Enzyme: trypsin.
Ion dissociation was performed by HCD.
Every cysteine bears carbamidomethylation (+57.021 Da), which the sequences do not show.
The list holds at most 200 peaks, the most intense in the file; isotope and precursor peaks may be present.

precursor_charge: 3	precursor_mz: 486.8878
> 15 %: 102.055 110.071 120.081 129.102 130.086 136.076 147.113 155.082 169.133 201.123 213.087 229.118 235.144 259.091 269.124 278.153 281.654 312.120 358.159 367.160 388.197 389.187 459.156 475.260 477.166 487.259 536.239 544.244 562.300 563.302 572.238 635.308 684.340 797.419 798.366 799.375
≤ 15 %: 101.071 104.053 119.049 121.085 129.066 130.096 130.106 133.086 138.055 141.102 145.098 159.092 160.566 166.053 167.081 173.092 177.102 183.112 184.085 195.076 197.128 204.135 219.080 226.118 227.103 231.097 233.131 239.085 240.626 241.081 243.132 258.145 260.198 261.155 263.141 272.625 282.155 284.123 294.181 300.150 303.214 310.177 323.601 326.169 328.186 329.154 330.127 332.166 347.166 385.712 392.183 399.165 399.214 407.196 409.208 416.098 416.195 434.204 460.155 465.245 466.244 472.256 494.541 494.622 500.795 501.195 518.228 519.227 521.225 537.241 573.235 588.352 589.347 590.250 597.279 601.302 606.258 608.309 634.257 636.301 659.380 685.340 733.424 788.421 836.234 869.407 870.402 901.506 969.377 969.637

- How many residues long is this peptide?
  A total of 12 residues.

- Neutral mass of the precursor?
  M = (m/z − 1.00728) × 3 = 1457.642 Da.

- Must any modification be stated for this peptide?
  Yes, report oxidation on M4.

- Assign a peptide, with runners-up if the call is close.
  EEAM[Oxidation]IAYVEEMK (99%)

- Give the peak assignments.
  102.055: a1, 104.053: immonium M, 129.102: y1-H2O, 130.086: y1-NH3, 130.106: y1-H2O iso1, 136.076: immonium Y, 147.113: y1, 231.097: a2, 241.081: b2-H2O, 259.091: b2, 278.153: y2, 312.120: b3-H2O, 330.127: b3, 332.166: int(AM[Oxidation]I), 358.159: int(VEE), 389.187: y3-H2O, 392.183: int(YVE), 407.196: y3, 459.156: b4-H2O, 460.155: b4-H2O iso1, 477.166: b4, 518.228: y4-H2O, 519.227: y4-H2O iso1, 521.225: int(YVEE), 536.239: y4, 537.241: y4 iso1, 572.238: b5-H2O, 590.250: b5, 635.308: y5, 798.366: y6, 799.375: y6 iso1, 869.407: y7

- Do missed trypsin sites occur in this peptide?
  Zero missed sites.

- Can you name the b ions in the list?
  b2, b3, b4 and b5.